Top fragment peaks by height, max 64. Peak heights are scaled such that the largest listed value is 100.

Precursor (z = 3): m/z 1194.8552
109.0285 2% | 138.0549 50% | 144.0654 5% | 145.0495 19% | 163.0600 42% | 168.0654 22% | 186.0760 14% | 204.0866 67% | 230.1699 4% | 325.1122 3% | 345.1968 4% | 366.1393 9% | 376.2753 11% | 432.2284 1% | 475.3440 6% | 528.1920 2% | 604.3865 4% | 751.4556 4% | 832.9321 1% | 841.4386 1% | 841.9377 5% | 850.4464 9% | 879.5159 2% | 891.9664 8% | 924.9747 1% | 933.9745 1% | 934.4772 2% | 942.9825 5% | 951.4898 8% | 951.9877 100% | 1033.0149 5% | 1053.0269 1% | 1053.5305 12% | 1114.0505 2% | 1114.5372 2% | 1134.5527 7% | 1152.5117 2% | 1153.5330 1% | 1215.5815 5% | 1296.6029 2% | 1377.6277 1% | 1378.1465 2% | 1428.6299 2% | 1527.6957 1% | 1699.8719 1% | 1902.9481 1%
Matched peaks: 376.2753: y1+, 475.3440: y2+, 604.3865: y3+, 751.4556: y4+, 879.5159: y5+, 345.1968: b1+, 432.2284: b2+, 138.0549: HexNAc fragment, 144.0654: HexNAc fragment, 168.0654: HexNAc-2H2O, 186.0760: HexNAc-H2O, 204.0866: HexNAc, 366.1393: HexHexNAc, 528.1920: Hex2HexNAc, 850.4464: Y0++, 951.9877: Y1++, 1053.5305: Y2++, 1134.5527: Y3++, 1215.5815: Y4++, 1296.6029: Y5++, 230.1699: cleaved tag
Proposed sequence: (tmt)-DSNSSTQFEVK(tmt) with an N-glycan of about 1882 Da, composition not settled, taking the precursor as the M+1 isotope peak
Est. probability: 90%

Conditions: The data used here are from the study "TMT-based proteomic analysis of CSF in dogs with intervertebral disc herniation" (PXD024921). The sample material stems from Canis lupus familiaris. Cleaved with trypsin. Instrument used: Q Exactive Plus.